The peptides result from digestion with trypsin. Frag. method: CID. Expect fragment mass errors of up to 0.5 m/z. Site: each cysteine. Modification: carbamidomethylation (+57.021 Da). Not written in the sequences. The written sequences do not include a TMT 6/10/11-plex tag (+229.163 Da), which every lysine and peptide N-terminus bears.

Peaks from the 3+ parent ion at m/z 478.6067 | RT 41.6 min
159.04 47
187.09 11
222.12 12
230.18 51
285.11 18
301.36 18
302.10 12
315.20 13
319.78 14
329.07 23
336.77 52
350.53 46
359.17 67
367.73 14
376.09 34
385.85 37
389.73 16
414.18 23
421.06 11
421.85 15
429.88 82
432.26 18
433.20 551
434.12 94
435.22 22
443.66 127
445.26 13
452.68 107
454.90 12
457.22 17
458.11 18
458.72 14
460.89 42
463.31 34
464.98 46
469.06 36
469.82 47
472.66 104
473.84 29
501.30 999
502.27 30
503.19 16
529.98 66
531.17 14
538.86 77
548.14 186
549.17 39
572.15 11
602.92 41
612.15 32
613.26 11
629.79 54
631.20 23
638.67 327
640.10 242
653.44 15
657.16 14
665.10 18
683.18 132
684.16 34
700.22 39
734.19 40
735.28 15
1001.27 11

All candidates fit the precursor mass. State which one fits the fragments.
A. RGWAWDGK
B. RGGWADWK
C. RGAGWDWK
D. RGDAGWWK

RGWAWDGK, listed as A.

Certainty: 99%
Peak labels:
Imm-W: 159.04
b4^2+: 350.53
y1: 376.09
y2: 433.20
y2 iso1: 434.12
b5^2+: 443.66
p-H2O^3+: 472.66
b6^2+: 501.30
y3: 548.14
y3 iso1: 549.17
b4: 700.22
y4: 734.19
y4 iso1: 735.28